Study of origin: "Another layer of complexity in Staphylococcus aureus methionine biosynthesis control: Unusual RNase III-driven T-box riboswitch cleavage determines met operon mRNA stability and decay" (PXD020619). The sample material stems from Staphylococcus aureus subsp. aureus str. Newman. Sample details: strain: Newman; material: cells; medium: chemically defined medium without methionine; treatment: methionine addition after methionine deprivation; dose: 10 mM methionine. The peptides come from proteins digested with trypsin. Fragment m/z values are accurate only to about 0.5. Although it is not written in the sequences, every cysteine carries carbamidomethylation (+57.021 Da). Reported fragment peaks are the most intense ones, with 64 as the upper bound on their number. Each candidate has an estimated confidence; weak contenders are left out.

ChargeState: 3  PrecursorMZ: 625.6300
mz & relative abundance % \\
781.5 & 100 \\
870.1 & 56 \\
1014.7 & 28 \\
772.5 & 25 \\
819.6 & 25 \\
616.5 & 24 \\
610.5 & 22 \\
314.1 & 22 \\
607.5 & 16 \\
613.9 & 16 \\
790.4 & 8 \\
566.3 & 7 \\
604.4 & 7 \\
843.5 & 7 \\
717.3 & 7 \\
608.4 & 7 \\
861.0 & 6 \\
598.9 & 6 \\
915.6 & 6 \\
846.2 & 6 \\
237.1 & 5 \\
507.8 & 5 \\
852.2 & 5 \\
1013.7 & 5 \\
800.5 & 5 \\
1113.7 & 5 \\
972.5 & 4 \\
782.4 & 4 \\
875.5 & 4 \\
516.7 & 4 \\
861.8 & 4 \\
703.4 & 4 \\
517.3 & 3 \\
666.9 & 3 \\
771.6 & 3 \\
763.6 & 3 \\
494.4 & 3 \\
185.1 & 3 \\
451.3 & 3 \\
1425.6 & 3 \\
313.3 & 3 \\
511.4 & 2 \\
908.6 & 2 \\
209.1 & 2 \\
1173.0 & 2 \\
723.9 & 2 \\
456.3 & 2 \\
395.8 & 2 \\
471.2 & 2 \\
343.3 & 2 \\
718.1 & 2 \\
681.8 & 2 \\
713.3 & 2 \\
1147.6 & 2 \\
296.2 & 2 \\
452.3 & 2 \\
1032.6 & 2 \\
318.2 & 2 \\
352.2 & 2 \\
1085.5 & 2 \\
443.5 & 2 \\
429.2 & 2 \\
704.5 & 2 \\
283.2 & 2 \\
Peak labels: y1 = 185.1 | y2 = 314.1 | y4 = 566.3 | y5 = 703.4 | y6 = 790.4 | y6++ = 395.8 | y8 = 1032.6 | y8++ = 516.7 | y9 = 1147.6 | y11++ = 666.9 | y12++ = 717.3 | y14++ = 819.6 | y15++ = 870.1 | b8 = 843.5 | b9 = 972.5 | b10 = 1085.5 | b13++ = 723.9 | b14++ = 781.5 | b15++ = 846.2 | y8-H2O++ = 507.8 | y15-H2O++ = 861.0 | b14-H2O++ or y6-H2O = 772.5 | y5 isotope = 704.5
Candidate: K(+8.01)TGFTNADELSHHDER(+10.01)
Estimated probability: 0.99
Alternative assignments: n/a
PTMs: a heavy SILAC label on K1 and a heavy SILAC label on R16
Chemical formula: C65[13C]12H117N19[15N]6O29
Precursor mass error: +0.4 ppm
Bond coverage: 13 of 15
Protein: Amidohydrolase family protein (NWMN_2479, A0A0H3KJ04)
Observed mass: 1873.868 Da
Order taken from the database: G3-F4, N6-A7